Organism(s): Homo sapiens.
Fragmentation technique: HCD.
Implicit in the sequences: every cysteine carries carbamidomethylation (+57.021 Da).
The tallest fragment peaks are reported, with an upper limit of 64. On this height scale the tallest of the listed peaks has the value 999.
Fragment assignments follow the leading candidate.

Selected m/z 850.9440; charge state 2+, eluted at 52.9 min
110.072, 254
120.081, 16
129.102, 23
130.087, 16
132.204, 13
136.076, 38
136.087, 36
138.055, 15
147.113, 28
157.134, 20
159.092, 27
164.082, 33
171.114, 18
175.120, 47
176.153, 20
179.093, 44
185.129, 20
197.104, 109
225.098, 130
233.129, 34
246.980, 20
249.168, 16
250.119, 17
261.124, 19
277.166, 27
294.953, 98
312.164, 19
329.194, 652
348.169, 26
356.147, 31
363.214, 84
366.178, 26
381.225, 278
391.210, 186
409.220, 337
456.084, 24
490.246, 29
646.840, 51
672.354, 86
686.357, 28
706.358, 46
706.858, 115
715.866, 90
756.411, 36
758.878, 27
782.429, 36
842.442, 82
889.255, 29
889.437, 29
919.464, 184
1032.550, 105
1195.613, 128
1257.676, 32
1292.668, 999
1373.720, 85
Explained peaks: 110.072 Imm-H, 136.076 Imm-Y, 157.134 a2, 175.120 y1, 185.129 b2, 197.104 internal SH-CO, 225.098 internal SH, 233.129 internal PY-CO, 261.124 internal PY, 312.164 y3-NH3, 329.194 y3, 381.225 a4, 391.210 b4-H2O, 409.220 b4, 646.840 y11 2+, 706.358 b13-H2O 2+, 758.878 y13 2+, 782.429 b7, 919.464 y8, 1032.550 y9, 1195.613 y10, 1257.676 b11, 1292.668 y11
Leading candidate: ALSHPYLYAQLDGPR, 99%
Modified residues: none | Theoretical neutral mass: 1699.8682 Da | Mass error: +3.1 ppm | Matched intensity: 75% | Taxon: Homo sapiens | Residues the ladder does not order: A1-L2, S3-H4, Y8-L11, G13-P14